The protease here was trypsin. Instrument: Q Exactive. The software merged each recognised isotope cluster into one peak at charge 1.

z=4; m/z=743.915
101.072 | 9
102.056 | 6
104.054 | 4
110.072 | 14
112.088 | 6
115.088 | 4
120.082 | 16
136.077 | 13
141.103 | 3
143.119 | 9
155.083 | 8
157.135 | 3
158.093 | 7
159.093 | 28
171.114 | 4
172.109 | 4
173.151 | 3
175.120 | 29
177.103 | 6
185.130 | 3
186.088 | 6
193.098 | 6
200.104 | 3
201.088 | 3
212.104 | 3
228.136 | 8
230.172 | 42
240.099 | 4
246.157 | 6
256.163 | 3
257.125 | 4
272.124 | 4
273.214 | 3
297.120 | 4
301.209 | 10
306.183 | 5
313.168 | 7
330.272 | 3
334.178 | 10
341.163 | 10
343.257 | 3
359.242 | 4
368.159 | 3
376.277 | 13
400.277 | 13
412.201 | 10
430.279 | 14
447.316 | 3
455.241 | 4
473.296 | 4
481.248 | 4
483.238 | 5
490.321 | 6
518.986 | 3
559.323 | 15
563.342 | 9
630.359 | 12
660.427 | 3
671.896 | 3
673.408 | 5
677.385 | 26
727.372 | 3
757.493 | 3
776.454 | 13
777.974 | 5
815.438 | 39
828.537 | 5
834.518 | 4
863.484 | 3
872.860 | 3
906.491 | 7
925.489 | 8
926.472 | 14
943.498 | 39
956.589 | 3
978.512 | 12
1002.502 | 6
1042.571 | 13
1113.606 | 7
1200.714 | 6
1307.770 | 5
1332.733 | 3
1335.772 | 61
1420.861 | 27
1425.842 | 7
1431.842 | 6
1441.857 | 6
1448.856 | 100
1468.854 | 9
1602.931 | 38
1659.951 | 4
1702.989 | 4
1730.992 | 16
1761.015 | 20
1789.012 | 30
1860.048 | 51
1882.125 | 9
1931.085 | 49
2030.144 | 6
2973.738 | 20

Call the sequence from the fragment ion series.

Precursor record: m/z 743.915 | charge 4+ | neutral mass 2971.631 Da.

y series, read from the C-terminus, starting from water plus a proton (19.018):
y1 175.120: +156.102 = R
y2 246.157: +71.037 = A
y3 359.242: +113.085 = L/I
y4 430.279: +71.037 = A
y5 559.323: +129.044 = E
y6 630.359: +71.036 = A
y8 815.438: +185.079 = a gap that could be A + N, or G + Q
y9 943.498: +128.060 = Q
y10 1042.571: +99.073 = V
y11 1113.606: +71.035 = A
From the last y ion to the intact peptide (MH+): 1859.03 = a gap, left open

Beginning at a proton (1.007), read the b ions from the N-terminus:
b1 301.209: +300.202 = A with the terminal +229.16
b2 400.277: +99.068 = V
b3 563.342: +163.065 = Y
b4 677.385: +114.043 = N
b5 776.454: +99.069 = V
b6 863.484: +87.030 = S
b7 978.512: +115.028 = D
b8 1335.772: +357.260 = K(+229.16)
b9 1448.856: +113.084 = L/I
b11 1602.931: +154.075 = a gap that could be G + P
b12 1789.012: +186.081 = W
b13 1860.048: +71.036 = A
b14 1931.085: +71.037 = A
b15 2030.144: +99.059 = V

So far the sequence reads [TMT6plex]-AVYNVSDK[TMT6plex]L(154.075 Da)WAAVQ(185.079 Da)AEALAR, with masses in place of the unread parts. L = Leu or Ile.

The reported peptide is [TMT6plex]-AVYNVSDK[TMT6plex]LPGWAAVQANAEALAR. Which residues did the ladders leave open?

PG accounts for the 154.075 gap (calc. 154.074).
AN accounts for the 185.079 gap (calc. 185.080).
The peptide's calculated mass is 2971.629 Da.

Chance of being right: 0.99
Fragment assignments: b9 (1448.86), b8 (1335.77), b13 (1860.05), b14 (1931.09), whole tag (230.17), y9 (943.50), y8 (815.44), b11 (1602.93), b12 (1789.01), y1 (175.12), Imm-W (159.09), a9 (1420.86), b4 (677.39), a12 (1761.02), y5 (559.32), y4 (430.28), y9-17 (926.47), y10 (1042.57), b5 (776.45), Imm-Y (136.08), b2 (400.28), y6 (630.36), b7 (978.51), int(PGW) (341.16), int(PGWA) (412.20), b1 (301.21), int(AV-28) (143.12), Imm-Q (101.07), b3 (563.34), int(PG) (155.08), y9-18 (925.49), int(VQ) (228.14), y1-17 (158.09), y11 (1113.61), b15 (2030.14), Imm-R-17 (112.09), y2 (246.16), b9-17 (1431.84), int(AN) (186.09), Imm-E (102.06), int(PGWAA) (483.24), a8 (1307.77), int(SDK[TMT6plex]L) (673.41), int(DK[TMT6plex]) (473.30), int(AEA) (272.12), int(AV) (171.11), y3 (359.24), int(QA-28) (172.11), int(ANA) (257.13), a1 (273.21), y7-17 (727.37), b6 (863.48), int(QA) (200.10), int(AE) (201.09), int(AL-28) (157.14), int(AL) (185.13)